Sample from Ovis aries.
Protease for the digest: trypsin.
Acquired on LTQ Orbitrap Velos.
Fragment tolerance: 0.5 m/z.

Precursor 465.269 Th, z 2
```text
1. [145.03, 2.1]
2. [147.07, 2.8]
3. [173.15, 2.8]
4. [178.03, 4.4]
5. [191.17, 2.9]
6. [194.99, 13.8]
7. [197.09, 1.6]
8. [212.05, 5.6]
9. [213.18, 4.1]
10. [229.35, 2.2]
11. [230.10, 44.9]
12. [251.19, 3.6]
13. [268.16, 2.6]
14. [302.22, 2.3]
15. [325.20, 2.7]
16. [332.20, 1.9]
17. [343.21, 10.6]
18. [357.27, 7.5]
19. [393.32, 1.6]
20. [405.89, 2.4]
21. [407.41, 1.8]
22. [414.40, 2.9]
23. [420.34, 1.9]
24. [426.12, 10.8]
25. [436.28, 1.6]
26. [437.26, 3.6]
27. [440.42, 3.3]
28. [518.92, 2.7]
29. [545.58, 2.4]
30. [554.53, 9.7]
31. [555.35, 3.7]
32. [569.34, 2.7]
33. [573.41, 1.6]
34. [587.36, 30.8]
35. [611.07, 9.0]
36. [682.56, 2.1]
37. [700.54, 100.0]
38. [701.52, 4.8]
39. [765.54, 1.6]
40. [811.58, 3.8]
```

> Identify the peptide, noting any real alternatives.
1. TQLETPLK (very high, 99%)

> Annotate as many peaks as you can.
147.07 = y1 | 212.05 = b2-H2O | 230.10 = b2 | 325.20 = b3-H2O | 343.21 = b3 | 357.27 = y3 | 440.42 = y4-H2O | 569.34 = y5-H2O | 587.36 = y5 | 682.56 = y6-H2O | 700.54 = y6 | 701.52 = y6 isotope

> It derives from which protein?
C-reactive protein (JEQ12_001052, A0A836AQC9), residues 43 to 50; the same sequence is also encoded elsewhere (other genes: 1).

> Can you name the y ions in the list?
y1, y3, y5 and y6.